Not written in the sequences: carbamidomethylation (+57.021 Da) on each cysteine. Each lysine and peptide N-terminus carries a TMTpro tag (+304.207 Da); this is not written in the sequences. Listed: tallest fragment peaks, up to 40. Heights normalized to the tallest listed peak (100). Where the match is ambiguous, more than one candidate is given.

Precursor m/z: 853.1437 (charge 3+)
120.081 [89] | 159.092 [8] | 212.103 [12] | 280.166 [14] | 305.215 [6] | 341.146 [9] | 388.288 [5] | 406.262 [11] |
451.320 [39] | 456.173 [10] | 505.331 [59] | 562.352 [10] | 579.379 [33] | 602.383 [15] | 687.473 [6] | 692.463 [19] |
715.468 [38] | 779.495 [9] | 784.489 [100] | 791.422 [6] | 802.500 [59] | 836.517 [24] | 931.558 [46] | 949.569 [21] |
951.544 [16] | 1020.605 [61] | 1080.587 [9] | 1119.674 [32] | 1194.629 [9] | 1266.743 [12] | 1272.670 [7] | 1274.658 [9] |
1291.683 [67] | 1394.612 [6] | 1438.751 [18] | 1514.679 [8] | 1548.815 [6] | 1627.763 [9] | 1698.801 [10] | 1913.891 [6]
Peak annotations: 451.320 y1 +K, 579.379 y2 +Q, 692.463 y3 +L, 779.495 y4 +S, 836.517 y5 +G, 951.544 y6 +D, 1080.587 y7 +E, 1194.629 y8 +N, 1291.683 y9 +P, 1438.751 y10 +F, 406.262 b1 +T, 505.331 b2 +V, 602.383 b3 +P, 715.468 b4 +I, 802.500 b5 +S, 949.569 b6 +F, 1020.605 b7 +A, 1119.674 b8 +V, 1266.743 b9 +F, 562.352 y2-NH3, 1274.658 y9-NH3, 784.489 b5-H2O, 931.558 b6-H2O, 687.473 a4, 212.103 PN internal, 341.146 PNE internal, 456.173 PNED internal, 120.081 immonium F, 305.215 tag ion
Proposed peptide: TVPISFAVFPNEDGSLQK, probability 0.99
Mods: only the fixed ones | Matched intensity: 91% | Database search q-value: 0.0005 | Observed mass: 2556.409 Da | Peptide ends: one end was not made by the enzyme | Order taken from the database: none

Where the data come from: Material from Rattus norvegicus was analysed. The sample: material: hippocampus; time: young adult (8 weeks old at start); tmt mix: ethanol gavage and water gavage rats; fraction: 11. Protein cleavage by trypsin. Run on Q Exactive HF.